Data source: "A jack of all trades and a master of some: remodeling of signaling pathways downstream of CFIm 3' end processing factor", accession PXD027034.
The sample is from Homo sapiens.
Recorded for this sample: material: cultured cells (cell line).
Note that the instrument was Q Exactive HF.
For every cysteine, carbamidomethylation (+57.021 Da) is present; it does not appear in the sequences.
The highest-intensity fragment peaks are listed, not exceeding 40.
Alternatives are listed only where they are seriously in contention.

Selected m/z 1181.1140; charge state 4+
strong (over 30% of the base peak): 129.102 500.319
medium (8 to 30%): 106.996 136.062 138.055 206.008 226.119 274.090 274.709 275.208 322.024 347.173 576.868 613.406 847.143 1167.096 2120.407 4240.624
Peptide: no reliable match
Precursor neutral mass: 4720.427 Da